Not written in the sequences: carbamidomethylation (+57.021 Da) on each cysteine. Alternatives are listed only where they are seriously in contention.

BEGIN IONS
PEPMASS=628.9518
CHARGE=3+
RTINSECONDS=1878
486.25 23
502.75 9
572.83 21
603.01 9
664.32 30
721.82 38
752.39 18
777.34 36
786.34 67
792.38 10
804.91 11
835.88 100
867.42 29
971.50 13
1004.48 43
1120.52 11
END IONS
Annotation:
| m/z | ion |
|---|---|
| 752.39 | y6+ |
| 867.42 | y7+ |
| 1004.48 | y8+ |
| 502.75 | y8++ |
| 664.32 | y11++ |
| 721.82 | y12++ |
| 786.34 | y13++ |
| 835.88 | y14++ |
| 777.34 | y13-H2O++ |
Likeliest peptide: DVVEDGEHHDTFTEVR
Confidence in the match: 90%
Formula: C79H117N23O31
Matched intensity: 79%
Bonds covered: 7 of 15
Neutral mass: 1883.834 Da

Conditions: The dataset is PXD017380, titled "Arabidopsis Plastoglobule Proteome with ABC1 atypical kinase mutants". Material from Arabidopsis thaliana was analysed. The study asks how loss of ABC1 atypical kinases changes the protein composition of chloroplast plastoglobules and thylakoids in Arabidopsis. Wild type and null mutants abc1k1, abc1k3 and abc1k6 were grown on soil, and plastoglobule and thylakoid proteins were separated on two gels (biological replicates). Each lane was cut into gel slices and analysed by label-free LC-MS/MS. Sample conditions: strain: Col-0; time: 2.5 weeks growth; medium: soil, 16 hour photoperiod. Digest: trypsin. Spectra were acquired on Q Exactive.